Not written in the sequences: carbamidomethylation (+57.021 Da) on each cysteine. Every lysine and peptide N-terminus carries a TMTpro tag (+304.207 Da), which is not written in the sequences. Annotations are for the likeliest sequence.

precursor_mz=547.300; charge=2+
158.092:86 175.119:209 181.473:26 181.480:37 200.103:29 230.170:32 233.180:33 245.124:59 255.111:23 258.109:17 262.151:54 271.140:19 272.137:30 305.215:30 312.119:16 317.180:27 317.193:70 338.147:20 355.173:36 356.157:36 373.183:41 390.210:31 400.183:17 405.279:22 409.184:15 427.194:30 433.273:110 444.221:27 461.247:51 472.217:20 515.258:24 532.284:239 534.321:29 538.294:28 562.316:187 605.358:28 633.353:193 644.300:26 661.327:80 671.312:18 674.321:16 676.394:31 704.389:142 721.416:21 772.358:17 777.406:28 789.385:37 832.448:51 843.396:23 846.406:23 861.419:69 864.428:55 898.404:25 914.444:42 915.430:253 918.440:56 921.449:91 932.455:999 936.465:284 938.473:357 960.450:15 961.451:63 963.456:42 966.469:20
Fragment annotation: 175.119 [y1 +R], 262.151 [y2 +S], 390.210 [y3 +Q], 461.247 [y4 +A], 532.284 [y5 +A], 661.327 [y6 +E], 433.273 [b1 +Q], 562.316 [b2 +E], 633.353 [b3 +A], 704.389 [b4 +A], 832.448 [b5 +Q], 158.092 [y1-17], 245.124 [y2-17], 373.183 [y3-17], 444.221 [y4-17], 515.258 [y5-17], 644.300 [y6-17], 405.279 [a1], 534.321 [a2], 605.358 [a3], 676.394 [a4], 538.294 [prec-18^2+], 271.140 [int AAQ], 400.183 [int EAAQ], 305.215 [intact tag]
Potential peptides:
- QEAAQSR [0.99]
Mods: only the fixed ones
Molecular formula: C38[13C]7H77N13[15N]2O16
Theoretical neutral mass: 1092.5848 Da
Explained intensity: 37%
Bond coverage: 6 of 6
Measured neutral mass: 1092.585 Da
Order taken from the database: none

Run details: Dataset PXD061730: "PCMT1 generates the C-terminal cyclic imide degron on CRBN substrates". Species listed for the study: Homo sapiens and Mus musculus. Sample details: run type: fraction series; material: hippocampus; tmt channels: wild type and Crbn knockout mice (4 each); fraction: 4. The protease here was trypsin. Instrument used: Orbitrap Eclipse. Fragmentation used: HCD.